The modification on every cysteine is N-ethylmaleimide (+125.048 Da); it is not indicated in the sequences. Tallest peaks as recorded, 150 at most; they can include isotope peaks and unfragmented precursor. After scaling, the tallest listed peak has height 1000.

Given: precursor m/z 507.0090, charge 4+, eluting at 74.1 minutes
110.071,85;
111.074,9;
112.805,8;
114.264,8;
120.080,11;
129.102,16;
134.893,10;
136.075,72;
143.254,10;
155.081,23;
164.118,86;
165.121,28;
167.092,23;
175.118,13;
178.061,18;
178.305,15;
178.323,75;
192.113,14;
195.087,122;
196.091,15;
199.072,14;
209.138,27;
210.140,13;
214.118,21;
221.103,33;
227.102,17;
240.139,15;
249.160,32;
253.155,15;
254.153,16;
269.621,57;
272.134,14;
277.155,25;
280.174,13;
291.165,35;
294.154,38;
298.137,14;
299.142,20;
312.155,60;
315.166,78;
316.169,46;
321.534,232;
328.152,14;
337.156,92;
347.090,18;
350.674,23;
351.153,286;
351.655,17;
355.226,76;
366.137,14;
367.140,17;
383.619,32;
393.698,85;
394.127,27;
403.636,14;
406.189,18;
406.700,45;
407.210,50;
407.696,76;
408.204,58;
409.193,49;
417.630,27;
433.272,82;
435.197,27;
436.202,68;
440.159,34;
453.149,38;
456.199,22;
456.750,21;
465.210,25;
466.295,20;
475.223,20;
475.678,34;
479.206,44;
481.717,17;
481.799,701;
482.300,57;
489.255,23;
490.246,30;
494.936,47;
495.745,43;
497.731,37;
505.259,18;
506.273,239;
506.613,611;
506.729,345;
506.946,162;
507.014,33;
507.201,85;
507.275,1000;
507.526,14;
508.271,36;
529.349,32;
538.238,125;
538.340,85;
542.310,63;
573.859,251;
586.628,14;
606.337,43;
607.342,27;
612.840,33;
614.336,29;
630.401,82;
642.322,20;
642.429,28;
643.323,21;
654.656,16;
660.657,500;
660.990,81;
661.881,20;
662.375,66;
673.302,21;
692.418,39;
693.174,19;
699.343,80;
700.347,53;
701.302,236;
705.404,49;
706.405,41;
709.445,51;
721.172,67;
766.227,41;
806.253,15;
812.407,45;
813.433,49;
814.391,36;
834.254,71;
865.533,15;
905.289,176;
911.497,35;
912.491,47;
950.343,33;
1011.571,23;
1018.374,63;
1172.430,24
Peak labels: 175.118 y1, 709.445 y6, 355.226 y6++, 865.533 y8, 433.272 y8++, 481.799 y9++, 321.534 y9+++, 538.340 y10++, 573.859 y11++, 630.401 y12++, 542.310 y14+++, 766.227 b5, 383.619 b5++, 440.159 b6++, 950.343 b7, 475.678 b7++, 692.418 y6-NH3, 479.206 internal CHI, 110.071 Imm-H, 111.074 Imm-H 13C, 482.300 y9++ 13C
Call: CGDCHIALPGVPALRPR 99%
Theoretical neutral mass: 2024.0084 Da; Intensity explained: 22%; Bonds covered: 8 of 16; Protein match: 60S ribosomal protein l34 (FGENESH: predicted gene_1.465, A0A061AUV7); Residues: 44-60; Taxon: Rhodotorula toruloides; Neutral mass: 2024.007 Da; Order taken from the database: C1-D3, C4-H5, G10-V11, P12-P16

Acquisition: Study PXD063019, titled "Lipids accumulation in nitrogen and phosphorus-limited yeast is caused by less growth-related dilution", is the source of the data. Species in the dataset: Yarrowia lipolytica and Rhodotorula toruloides. Experimental condition: strain: IFO0880; material: cells; method: label-free data-dependent acquisition, Orbitrap Fusion Lumos. Peptides were generated by digestion with trypsin. Fragmentation by HCD.